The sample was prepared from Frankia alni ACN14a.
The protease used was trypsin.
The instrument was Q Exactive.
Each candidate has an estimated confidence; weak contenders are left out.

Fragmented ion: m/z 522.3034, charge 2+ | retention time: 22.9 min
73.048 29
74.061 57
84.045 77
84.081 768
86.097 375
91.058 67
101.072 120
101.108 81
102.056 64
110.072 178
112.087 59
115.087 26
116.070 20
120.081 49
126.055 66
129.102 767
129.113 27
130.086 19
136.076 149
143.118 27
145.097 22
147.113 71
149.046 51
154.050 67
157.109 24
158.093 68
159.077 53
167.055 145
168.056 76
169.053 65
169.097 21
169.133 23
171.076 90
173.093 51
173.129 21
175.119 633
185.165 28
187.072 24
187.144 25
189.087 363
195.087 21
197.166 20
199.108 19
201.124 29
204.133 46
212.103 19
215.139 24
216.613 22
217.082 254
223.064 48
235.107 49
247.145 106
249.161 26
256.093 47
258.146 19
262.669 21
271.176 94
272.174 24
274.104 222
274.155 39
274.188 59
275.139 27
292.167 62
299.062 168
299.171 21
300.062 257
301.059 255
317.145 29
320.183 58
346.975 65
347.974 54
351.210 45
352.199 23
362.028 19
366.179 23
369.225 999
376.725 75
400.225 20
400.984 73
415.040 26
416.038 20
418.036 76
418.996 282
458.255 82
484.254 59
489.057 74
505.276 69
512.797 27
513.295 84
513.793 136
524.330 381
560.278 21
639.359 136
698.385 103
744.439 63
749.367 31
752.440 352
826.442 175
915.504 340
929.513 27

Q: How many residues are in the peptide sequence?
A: It contains 8 residues.

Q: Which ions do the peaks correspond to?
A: y1 175.119 | y2 274.188 | y4 524.330 | y4^2 262.669 | y5 639.359 | y5^2 320.183 | y6 752.440 | y6^2 376.725 | y7 915.504 | y7^2 458.255 | b2 292.167 | y1-H2O 157.109 | y1-NH3 158.093 | b2-H2O 274.155 | b2-NH3 275.139 | a1 101.108 | parent-H2O^2 513.295 | parent-NH3^2 513.793 | internal LDH 366.179 | Imm-K-NH3 84.081 | Imm-L/I 86.097 | Imm-H 110.072 | Imm-R-NH3 112.087 | Imm-R 129.113 | Imm-Y 136.076

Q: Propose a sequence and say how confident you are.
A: KYLDHLVR
Conf.: 0.99